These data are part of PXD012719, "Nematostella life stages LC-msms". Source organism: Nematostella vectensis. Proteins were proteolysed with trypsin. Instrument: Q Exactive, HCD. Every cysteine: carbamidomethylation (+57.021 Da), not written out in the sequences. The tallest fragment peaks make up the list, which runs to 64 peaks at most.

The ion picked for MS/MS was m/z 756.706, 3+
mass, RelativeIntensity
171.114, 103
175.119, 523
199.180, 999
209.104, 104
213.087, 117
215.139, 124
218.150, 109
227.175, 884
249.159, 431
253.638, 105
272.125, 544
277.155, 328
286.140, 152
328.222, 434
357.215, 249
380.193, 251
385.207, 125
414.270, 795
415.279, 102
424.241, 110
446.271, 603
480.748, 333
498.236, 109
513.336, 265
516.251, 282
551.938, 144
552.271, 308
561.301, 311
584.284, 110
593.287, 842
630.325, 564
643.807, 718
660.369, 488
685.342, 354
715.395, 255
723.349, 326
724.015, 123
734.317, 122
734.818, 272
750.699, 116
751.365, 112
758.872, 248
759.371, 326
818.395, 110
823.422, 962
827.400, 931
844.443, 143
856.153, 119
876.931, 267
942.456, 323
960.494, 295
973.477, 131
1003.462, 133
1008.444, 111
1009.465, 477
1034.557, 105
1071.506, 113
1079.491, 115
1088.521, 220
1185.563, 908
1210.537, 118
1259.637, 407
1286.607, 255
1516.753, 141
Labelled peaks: 823.422 = b8; 827.400 = y15^2; 446.271 = y4; 630.325 = y11^2; 272.125 = b3; 175.119 = y1; 660.369 = y6; 1009.465 = b10; 1259.637 = y11; 685.342 = y19^3; 480.748 = y8^2; 723.349 = b14^2; 759.371 = y14^2+i; 942.456 = y17^2; 561.301 = y5; 960.494 = y8; 516.251 = b5; 876.931 = y16^2; 357.215 = a4; 758.872 = y14^2; 1088.521 = b11-H2O; 286.140 = internal DGL; 1516.753 = y14; 385.207 = b4; 750.699 = precursor-H2O^3; 818.395 = y15-H2O^2; 498.236 = b5-H2O; 209.104 = internal HA; 171.114 = internal GL
What it could be:
- VDGLMVHAGEPTTHYVDTAVR (very high)
Elemental formula: C98H154N28O32S; Bond coverage: 14 of 20; Protein match: 40S ribosomal protein S3 (NEMVEDRAFT_v1g158071, A7RFX1); Protein positions: 153-173; Organism: Nematostella vectensis; Measured neutral mass: 2267.096 Da; Cleavage: one end was not made by the enzyme; Order taken from the database: V1-D2, G9-E10, P11-T13, T18-V20